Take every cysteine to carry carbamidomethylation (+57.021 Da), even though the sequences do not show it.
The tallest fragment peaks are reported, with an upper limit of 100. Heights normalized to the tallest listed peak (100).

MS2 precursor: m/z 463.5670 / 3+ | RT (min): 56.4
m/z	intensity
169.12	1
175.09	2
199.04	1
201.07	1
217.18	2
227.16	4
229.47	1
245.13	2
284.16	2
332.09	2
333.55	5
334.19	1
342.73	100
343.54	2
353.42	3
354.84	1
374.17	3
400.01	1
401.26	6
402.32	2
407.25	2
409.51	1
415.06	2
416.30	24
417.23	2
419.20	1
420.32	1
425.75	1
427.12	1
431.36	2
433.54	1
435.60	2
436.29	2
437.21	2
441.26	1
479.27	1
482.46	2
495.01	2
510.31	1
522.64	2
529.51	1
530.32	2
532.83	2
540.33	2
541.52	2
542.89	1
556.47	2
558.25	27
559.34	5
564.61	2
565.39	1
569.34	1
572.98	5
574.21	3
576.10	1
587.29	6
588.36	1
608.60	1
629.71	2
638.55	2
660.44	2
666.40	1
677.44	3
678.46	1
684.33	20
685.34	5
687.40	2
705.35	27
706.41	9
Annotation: {"y1": 175.09, "y3": 401.26, "y5": 587.29, "y6": 684.33, "y6^2": 342.73, "y7^2": 416.30, "y10^2": 572.98, "y11^2": 638.55, "b3": 374.17, "b5": 558.25, "b6": 705.35, "b2-18": 227.16, "a2": 217.18, "a5": 530.32, "y3 iso1": 402.32, "b5 iso1": 559.34, "y5 iso1": 588.36, "y6 iso1": 685.34, "b6 iso1": 706.41}
Candidate: LMEALFPEGPER
Confidence: 99%
PTMs: none
Calculated mass: 1387.6806 Da
Cleavages seen: 8 of 11

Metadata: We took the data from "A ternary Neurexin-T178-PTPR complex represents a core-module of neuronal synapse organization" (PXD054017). Species listed for the study: Mus musculus and Rattus norvegicus. Experimental condition: material: brain membrane fraction; genotype: NRX3 knockout; treatment: affinity purification with anti-NRX3; method: Orbitrap Elite, CID top10. The proteins underwent trypsin digestion. Fragmentation by CID. Fragment masses are of low resolution, good to about 0.5 m/z.